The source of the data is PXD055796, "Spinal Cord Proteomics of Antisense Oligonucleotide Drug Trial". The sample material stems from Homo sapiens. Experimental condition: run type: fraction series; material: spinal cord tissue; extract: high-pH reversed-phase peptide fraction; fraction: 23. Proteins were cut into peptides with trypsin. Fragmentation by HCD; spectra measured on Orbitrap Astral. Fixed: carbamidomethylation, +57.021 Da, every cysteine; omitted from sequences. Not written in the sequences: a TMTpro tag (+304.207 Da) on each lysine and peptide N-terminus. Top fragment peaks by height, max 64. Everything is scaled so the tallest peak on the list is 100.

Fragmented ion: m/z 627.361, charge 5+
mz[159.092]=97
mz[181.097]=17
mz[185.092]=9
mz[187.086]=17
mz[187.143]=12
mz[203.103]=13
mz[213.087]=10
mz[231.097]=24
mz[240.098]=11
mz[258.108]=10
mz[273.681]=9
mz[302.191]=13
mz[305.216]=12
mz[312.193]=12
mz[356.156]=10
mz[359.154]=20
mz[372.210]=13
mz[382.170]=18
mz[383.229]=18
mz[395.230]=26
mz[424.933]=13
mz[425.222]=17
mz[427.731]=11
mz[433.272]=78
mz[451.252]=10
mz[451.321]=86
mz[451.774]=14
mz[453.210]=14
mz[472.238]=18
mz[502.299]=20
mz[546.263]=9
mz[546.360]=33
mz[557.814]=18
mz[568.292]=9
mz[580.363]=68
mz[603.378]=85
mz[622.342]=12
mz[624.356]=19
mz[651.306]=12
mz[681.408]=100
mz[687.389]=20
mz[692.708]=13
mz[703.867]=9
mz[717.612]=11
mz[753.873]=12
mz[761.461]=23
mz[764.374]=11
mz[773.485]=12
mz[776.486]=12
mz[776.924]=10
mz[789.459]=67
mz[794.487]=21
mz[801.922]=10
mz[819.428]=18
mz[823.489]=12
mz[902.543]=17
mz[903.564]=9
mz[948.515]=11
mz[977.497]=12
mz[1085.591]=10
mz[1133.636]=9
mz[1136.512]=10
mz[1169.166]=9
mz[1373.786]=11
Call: QIGWLTEQLPSGGTAPTLALLTEK (90%)
PTMs: only the fixed ones | Formula: C130[13C]14H236N30[15N]4O42 | Calculated monoisotopic mass: 3131.7727 Da | Backbone bonds with an ion: 10 of 23 | Protein's organism: Homo sapiens
Peak assignments: 451.321 [y1], 580.363 [y2], 681.408 [y3], 794.487 [y4], 433.272 [b1], 546.360 [b2], 603.378 [b3], 789.459 [b4], 902.543 [b5], 1373.786 [b9], 776.486 [y4-H2O], 761.461 [a4], 185.092 [int. PS], 203.103 [int. TE-CO], 213.087 [int. TE-H2O], 231.097 [int. TE], 240.098 [int. EQ-H2O], 258.108 [int. EQ], 312.193 [int. PTL], 359.154 [int. TEQ], 383.229 [int. APTL], 472.238 [int. LTEQ], 159.092 [imm W], 305.216 [cleaved tag]